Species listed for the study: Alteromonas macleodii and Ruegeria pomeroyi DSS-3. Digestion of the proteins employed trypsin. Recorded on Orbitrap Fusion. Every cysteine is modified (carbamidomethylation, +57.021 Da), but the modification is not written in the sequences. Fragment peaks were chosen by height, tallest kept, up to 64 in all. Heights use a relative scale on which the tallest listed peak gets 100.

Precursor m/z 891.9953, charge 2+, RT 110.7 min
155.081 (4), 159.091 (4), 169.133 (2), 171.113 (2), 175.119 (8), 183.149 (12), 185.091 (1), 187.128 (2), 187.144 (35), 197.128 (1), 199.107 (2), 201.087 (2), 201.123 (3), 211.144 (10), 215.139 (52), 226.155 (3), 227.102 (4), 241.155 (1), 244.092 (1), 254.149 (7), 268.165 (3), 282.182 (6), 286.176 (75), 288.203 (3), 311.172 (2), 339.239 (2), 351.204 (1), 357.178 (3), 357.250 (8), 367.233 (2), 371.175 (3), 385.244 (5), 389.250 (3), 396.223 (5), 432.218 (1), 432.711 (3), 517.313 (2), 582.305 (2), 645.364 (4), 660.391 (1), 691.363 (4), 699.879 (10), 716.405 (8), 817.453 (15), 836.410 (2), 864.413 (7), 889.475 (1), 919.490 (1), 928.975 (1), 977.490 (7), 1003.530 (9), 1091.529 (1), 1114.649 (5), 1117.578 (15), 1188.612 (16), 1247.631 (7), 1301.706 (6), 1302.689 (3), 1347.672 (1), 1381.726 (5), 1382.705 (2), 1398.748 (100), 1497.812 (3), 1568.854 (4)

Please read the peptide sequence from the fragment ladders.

Precursor neutral mass is 1781.976 Da (m/z 891.9953, charge state 2+).

y ladder (C-terminus first), start = water + proton (19.018):
y1 175.119: +156.101 = R
y2 288.203: +113.084 = L/I
y3 389.250: +101.047 = T
y4 517.313: +128.063 = Q
y5 645.364: +128.051 = Q
y6 716.405: +71.041 = A
y7 817.453: +101.048 = T
y8 1003.530: +186.077 = W
y9 1117.578: +114.048 = N
y10 1188.612: +71.034 = A
y11 1301.706: +113.094 = L/I
y12 1398.748: +97.042 = P
y13 1497.812: +99.064 = V
y14 1568.854: +71.042 = A
Taking the last y ion from MH+ leaves 214.13 = possibly L/I + T (order not shown)

Reading the b ions from the N-terminus, with a proton (1.007) as the start:
b2 215.139: +214.132 = possibly L/I + T (order not shown)
b3 286.176: +71.037 = A
b4 385.244: +99.068 = V

These singly charged ions give only part of the sequence: [214.132]AVPLANWTAQQTLR. Leu and Ile weigh the same, so both are written L.

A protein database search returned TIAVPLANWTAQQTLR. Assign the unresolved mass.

- TI: calculated 214.132, observed 214.132
Whole peptide: calculated 1781.979 Da, measured 1781.976.

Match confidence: 99%
Labelled peaks: y1 at 175.119, y2 at 288.203, y3 at 389.250, y4 at 517.313, y5 at 645.364, y6 at 716.405, y7 at 817.453, y8 at 1003.530, y9 at 1117.578, y10 at 1188.612, y11 at 1301.706, y12 at 1398.748, y12++ at 699.879, y13 at 1497.812, y14 at 1568.854, b2 at 215.139, b3 at 286.176, b4 at 385.244, y12-NH3 at 1381.726, y12-NH3++ at 691.363, b2-H2O at 197.128, b3-H2O at 268.165, b4-H2O at 367.233, a2 at 187.144, a4 at 357.250, internal AV at 171.113, internal PL-CO at 183.149, internal PL at 211.144, internal PLA at 282.182, internal PLAN at 396.223, internal PLANW at 582.305, Imm-W at 159.091